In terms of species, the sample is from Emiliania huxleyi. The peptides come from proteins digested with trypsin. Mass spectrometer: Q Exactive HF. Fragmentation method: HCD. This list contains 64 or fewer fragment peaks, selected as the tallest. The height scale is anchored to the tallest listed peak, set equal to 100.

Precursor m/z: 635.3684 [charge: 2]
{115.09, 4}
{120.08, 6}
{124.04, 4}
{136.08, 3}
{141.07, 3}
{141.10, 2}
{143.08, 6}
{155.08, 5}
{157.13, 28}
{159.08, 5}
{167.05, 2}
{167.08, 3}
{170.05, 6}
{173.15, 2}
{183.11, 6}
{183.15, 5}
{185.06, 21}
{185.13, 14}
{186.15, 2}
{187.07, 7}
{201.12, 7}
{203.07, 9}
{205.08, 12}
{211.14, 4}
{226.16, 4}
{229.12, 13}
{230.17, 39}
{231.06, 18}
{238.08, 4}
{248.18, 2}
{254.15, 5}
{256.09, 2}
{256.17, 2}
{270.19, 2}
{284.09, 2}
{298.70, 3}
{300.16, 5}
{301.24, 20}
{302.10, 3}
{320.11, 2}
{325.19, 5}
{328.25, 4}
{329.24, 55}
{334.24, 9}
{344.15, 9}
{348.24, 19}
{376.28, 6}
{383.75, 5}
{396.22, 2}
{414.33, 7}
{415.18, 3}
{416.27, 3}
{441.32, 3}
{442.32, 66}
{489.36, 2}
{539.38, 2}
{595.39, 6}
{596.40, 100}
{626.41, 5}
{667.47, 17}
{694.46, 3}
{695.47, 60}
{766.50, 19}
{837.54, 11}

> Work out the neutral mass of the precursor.
With 1.00728 as the proton mass, (m/z − 1.00728) × 2 = 1268.722 Da.

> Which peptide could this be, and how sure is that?
- [TMT6plex]-VLPGVAALDDA: 99%

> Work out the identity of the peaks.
[(596.40, "b4"), (442.32, "b2"), (695.47, "b5"), (329.24, "b1"), (230.17, "whole tag"), (157.13, "int. AL-28"), (301.24, "a1"), (766.50, "b6"), (231.06, "int. DD"), (667.47, "a5"), (185.13, "int. AL"), (229.12, "int. LD"), (205.08, "y2"), (837.54, "b7"), (203.07, "int. DD-28"), (344.15, "int. LDD"), (201.12, "int. LD-28"), (414.33, "a2"), (187.07, "y2-18"), (143.08, "int. AA"), (254.15, "int. PGV"), (300.16, "int. ALD"), (155.08, "int. PG"), (325.19, "int. PGVA"), (183.15, "int. LP-28"), (115.09, "int. AA-28"), (211.14, "int. LP"), (302.10, "y3-18"), (415.18, "y4-18"), (256.17, "int. AAL"), (320.11, "y3"), (396.22, "int. PGVAA"), (539.38, "b3")]

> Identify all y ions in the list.
y2 and y3.

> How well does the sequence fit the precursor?
Compared with the calculated m/z (635.3662), the error amounts to +3.4 ppm.

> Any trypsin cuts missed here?
Missed cleavages: none.

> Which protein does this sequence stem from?
Phosphoglycerate kinase (PGK1, R1D4H4), residues 437 to 447; number of other genes with the same peptide: 3.